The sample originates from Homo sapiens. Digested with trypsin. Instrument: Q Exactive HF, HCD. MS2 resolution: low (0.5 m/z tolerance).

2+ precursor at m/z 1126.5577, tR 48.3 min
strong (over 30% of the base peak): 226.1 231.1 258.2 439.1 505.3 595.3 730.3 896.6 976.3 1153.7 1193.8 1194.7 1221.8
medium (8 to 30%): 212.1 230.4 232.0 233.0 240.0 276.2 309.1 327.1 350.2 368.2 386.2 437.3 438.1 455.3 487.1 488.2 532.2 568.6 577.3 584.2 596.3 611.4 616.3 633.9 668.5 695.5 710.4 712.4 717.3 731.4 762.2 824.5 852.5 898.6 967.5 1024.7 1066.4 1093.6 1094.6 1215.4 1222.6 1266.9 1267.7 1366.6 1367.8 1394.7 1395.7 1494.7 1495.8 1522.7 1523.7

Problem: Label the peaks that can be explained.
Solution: y2 +EK at 276.2, y4 +TQ at 505.3, y6 +PQ at 730.3, y16^2 at 976.3, b6 at 668.5, b8 +LD at 896.6, b10 +QE at 1153.7, b11^2 +L at 633.9, b12 +Q at 1394.7, b13 +Q at 1522.7, b13^2 at 762.2, y2-H2O at 258.2, y6-H2O at 712.4, b9 or y17-H2O^2 at 1024.7, y6 iso1 at 731.4, b12 iso1 at 1395.7, b13 iso1 at 1523.7

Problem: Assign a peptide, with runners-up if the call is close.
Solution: ADDPLRLDQELQQPQTQEK
Est. probability: 99%

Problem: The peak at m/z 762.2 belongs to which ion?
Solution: m/z 762.2 is due to b13^2, that is, the first 13 residues (ADDPLRLDQELQQ), charge 2+.

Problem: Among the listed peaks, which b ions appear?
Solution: b6, b8, b10, b11, b12 and b13.